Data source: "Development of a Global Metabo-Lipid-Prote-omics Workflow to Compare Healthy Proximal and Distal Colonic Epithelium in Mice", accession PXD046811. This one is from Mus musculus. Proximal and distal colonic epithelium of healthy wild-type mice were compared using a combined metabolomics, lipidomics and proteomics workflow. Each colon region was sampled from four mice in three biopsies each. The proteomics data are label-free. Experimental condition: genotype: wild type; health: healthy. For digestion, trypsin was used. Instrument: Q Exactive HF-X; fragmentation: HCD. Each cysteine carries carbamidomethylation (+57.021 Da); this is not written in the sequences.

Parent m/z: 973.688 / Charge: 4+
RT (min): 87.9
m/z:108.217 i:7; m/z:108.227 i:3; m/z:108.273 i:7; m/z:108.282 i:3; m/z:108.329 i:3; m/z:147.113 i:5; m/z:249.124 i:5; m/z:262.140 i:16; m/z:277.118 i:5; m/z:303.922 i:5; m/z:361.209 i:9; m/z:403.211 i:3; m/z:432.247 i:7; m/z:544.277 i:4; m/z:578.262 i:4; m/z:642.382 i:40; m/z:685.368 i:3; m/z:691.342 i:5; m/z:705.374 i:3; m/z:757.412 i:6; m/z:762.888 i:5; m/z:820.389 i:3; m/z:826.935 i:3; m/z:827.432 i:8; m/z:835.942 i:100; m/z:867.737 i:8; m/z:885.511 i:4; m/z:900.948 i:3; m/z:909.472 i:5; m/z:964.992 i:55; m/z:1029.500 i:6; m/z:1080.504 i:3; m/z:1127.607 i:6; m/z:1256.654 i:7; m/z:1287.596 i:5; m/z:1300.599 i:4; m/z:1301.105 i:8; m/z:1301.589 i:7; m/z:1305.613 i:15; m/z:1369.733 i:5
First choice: CEDCSVLLSVEPTDQGCYPLNDHLFCKPCHLK
Est. probability: 60%
Precursor neutral mass: 3890.723 Da
Fragment ions: 147.113 -> y1, 1300.599 -> y21²⁺, 1301.105 -> y21²⁺ isotope
Apparently also in the isolation window: EFPGFLENQKDPLAVDK [z=2] - 262.140 -> y2, 277.118 -> b2, 361.209 -> y3, 432.247 -> y4, 578.262 -> b5, 642.382 -> y6, 691.342 -> b6, 757.412 -> y7, 820.389 -> b7, 1127.607 -> y10, 1256.654 -> y11, 1305.613 -> b11, 1369.733 -> y12